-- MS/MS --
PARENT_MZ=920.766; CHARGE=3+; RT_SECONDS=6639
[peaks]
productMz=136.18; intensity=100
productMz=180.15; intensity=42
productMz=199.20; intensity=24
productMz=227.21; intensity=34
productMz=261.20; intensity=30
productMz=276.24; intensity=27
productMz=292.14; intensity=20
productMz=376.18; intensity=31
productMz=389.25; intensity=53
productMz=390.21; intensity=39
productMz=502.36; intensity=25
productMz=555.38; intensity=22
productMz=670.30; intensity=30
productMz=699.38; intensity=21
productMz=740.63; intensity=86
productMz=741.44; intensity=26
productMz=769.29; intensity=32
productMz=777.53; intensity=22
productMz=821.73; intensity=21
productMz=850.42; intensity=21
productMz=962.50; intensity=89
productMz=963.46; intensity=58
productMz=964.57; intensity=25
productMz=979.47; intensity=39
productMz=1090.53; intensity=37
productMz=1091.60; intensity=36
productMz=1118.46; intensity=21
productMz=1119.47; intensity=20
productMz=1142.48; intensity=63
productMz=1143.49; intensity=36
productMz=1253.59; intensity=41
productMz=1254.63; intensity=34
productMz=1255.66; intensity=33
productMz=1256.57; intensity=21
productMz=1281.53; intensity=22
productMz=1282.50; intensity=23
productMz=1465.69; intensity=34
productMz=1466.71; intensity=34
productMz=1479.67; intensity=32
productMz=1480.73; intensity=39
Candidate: VDN[Deamidated]GPWVGYEYPEYQGQQFILEK
Reliability: fairly high
Elemental formula: C129H178N28O40; Calculated mass: 2759.2755 Da; Matched intensity: 51%; Bond coverage: 11 of 22; From protein: Beta-crystallin A2 (cryba2a, Q6IQU2); Precursor neutral mass: 2759.276 Da
Fragment matches:
* 136.18 = imm Y
* 276.24 = y2
* 389.25 = y3
* 502.36 = y4
* 670.30 = b6
* 740.63 = y12++
* 769.29 = b7
* 777.53 = y6
* 821.73 = y13++
* 962.50 = y8
* 963.46 = y8 13C
* 1090.53 = y9
* 1118.46 = b10
* 1253.59 = y10
* 1254.63 = y10 13C
* 1281.53 = b11
* 1479.67 = y12

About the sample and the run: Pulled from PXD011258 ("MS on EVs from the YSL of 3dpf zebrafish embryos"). This sample is of Danio rerio origin. Experimental condition: material: extracellular vesicles. Digest: trypsin. Acquisition: HCD on LTQ Orbitrap. MS2 resolution: low (0.5 m/z tolerance).